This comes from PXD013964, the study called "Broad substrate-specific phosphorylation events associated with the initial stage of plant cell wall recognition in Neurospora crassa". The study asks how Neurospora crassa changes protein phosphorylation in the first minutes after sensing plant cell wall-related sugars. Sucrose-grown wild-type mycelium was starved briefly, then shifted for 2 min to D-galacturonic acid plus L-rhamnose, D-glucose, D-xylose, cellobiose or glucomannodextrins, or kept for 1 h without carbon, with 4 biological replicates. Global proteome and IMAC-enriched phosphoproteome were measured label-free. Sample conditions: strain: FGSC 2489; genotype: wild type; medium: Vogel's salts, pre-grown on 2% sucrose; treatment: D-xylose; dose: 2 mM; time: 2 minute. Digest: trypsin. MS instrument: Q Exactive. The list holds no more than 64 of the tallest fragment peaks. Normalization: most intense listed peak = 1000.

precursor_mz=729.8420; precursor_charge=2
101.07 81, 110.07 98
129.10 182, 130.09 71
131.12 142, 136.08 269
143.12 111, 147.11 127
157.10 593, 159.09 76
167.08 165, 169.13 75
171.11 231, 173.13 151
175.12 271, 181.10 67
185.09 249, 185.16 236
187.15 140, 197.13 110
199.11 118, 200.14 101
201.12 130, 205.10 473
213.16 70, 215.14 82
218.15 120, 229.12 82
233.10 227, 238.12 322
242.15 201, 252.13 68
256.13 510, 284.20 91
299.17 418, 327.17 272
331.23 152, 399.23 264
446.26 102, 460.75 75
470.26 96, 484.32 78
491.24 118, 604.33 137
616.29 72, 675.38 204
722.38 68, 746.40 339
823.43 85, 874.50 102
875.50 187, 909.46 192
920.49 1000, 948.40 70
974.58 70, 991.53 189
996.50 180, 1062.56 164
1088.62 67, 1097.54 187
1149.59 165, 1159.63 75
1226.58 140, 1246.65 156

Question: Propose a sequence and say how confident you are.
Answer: TMETSYAALANMR (99%)

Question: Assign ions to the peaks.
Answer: 136.08 immonium Y; 175.12 y1; 205.10 a2; 233.10 b2; 299.17 internal-LAN; 491.24 y4; 604.33 y5; 746.40 y7; 909.46 y8; 996.50 y9; 1097.54 y10; 1226.58 y11

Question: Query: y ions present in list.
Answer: y1, y4, y5, y7, y8, y9, y10 and y11.